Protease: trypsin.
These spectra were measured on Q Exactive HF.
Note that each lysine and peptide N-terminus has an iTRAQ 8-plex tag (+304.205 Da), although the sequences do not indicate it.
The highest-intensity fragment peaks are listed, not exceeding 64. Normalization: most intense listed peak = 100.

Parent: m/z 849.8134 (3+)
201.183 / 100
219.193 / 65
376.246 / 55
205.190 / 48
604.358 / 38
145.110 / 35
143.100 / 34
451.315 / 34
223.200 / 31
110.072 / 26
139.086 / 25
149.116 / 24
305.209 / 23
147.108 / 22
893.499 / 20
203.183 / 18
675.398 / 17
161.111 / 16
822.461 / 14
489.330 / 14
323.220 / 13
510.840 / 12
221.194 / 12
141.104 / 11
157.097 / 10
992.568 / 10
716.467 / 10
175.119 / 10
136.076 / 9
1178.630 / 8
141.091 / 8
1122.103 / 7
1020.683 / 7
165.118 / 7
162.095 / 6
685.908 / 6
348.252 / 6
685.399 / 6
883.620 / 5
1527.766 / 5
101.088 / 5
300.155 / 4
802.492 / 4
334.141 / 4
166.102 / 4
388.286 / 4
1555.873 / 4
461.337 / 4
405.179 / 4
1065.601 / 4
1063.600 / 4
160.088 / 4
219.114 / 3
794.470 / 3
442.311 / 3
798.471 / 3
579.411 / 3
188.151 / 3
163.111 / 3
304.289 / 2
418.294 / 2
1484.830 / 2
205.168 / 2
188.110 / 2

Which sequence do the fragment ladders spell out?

With a charge of 3+, the precursor at m/z 849.8134 amounts to 2546.418 Da as a neutral molecule.

y-ion ladder, read starting at the C-terminus, from H2O plus a proton (19.018):
y1 451.315: +432.297 = K(+304.21)
y2 883.620: +432.305 = K(+304.21)
y3 1020.683: +137.063 = H
y(n) 1484.830: +464.147 = a stretch that the mass alone does not identify
y(n) 1555.873: +71.043 = A
End of the y ladder to MH+: 991.55 = a stretch that the mass alone does not identify

b series (read from the N-terminus; start 1.007, a proton):
b1 376.246: +375.239 = A with the terminal +304.21
b2 489.330: +113.084 = L/I
b3 604.358: +115.028 = D
b4 675.398: +71.040 = A
b5 822.461: +147.063 = F
b6 893.499: +71.038 = A
b7 992.568: +99.069 = V
b8 1063.600: +71.032 = A
b9 1178.630: +115.030 = D
b(n) 1527.766: +349.136 = a gap, perhaps W + Y
From the final b ion to the whole peptide (MH+ minus water): 1001.65 = a stretch that the mass alone does not identify

So far the sequence reads ALDAFAVAD(349.136 Da)HKK, with masses in place of the unread parts. Leu and Ile weigh the same, so both are written L.

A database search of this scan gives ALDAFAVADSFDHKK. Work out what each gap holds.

The gap of 349.136 is SFD, calculated 349.127.
The peptide's calculated mass is 2546.426 Da.

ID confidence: 0.99
Peaks accounted for: 110.072 = immonium H, 300.155 = LDA internal, 305.209 = whole tag, 348.252 = a1, 376.246 = b1, 442.311 = y2²⁺, 451.315 = y1, 461.337 = a2, 489.330 = b2, 510.840 = y3²⁺, 604.358 = b3, 675.398 = b4, 685.399 = y6²⁺, 794.470 = a5, 822.461 = b5, 883.620 = y2, 893.499 = b6, 992.568 = b7, 1020.683 = y3, 1063.600 = b8, 1178.630 = b9, 1484.830 = y7, 1527.766 = b12, 1555.873 = y8